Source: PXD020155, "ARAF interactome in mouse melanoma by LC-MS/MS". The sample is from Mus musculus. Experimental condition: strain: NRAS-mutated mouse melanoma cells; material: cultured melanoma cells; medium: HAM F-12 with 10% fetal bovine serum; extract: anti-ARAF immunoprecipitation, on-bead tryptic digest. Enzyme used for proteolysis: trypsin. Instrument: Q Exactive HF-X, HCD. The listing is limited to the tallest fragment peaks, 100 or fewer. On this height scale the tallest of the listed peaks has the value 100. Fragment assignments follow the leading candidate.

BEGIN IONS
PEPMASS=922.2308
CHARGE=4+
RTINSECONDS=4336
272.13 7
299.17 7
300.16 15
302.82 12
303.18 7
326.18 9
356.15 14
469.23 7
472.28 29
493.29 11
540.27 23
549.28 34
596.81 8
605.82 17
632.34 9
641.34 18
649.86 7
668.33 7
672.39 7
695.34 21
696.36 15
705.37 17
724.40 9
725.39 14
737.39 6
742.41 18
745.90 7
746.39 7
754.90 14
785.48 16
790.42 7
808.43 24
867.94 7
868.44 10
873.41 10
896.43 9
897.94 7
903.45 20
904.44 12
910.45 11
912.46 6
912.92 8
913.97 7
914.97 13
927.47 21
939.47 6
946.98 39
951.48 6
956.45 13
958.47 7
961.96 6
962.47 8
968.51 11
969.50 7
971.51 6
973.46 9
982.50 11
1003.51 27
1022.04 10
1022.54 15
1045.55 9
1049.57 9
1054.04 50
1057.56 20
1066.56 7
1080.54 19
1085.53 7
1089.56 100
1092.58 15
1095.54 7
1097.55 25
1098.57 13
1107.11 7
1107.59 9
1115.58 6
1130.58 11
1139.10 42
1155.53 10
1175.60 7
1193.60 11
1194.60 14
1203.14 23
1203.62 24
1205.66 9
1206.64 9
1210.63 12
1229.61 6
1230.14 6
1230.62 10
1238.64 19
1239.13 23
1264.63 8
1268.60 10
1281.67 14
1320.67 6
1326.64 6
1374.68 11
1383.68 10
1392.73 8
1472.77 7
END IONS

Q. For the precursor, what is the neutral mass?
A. M = (m/z − 1.00728) × 4 = 3684.894 Da.

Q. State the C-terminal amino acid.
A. Lysine, symbol K.

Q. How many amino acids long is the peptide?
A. 35 residues in total.

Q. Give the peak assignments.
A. 299.17 internal AQV, 300.16 internal TTP, 326.18 b3-H2O, 356.15 internal PEE, 469.23 internal PEEI, 493.29 y4, 540.27 b10-H2O^2+, 549.28 b10^2+, 596.81 b11-H2O^2+, 605.82 b11^2+, 632.34 b12-H2O^2+, 641.34 b12^2+, 668.33 internal PEEIAQ, 695.34 y6, 696.36 b13-H2O^2+, 705.37 b13^2+, 724.40 b7-H2O, 725.39 b7-NH3, 742.41 b7, 745.90 b14-H2O^2+, 746.39 b14-NH3^2+, 754.90 b14^2+, 790.42 b15^2+, 808.43 y7, 867.94 y16^2+, 868.44 y16^2+ 13C, 903.45 y17^2+, 914.97 y18-CH4SO^2+, 946.98 y18^2+, 951.48 b9-NH3, 968.51 b9, 1003.51 y19^2+, 1022.04 y20-CH4SO^2+, 1022.54 y20-CH4SO^2+ 13C, 1045.55 y20-NH3^2+, 1054.04 y20^2+, 1057.56 y21-CH4SO^2+, 1080.54 b10-NH3, 1089.56 y21^2+, 1092.58 y10, 1097.55 b10, 1130.58 y22-NH3^2+, 1139.10 y22^2+, 1193.60 b11-NH3, 1194.60 y23-NH3^2+, 1203.14 y23^2+, 1205.66 y11, 1206.64 y24-CH4SO^2+, 1210.63 b11, 1229.61 y24-H2O^2+, 1230.14 y24-NH3^2+, 1238.64 y24^2+, 1264.63 b12-NH3, 1281.67 b12, 1320.67 y12, 1374.68 b27-NH3^2+, 1472.77 y28^2+

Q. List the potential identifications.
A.
* QSKPVTTPEEIAQVATISANGDKDIGNIISDAM(ox)KK, 0.99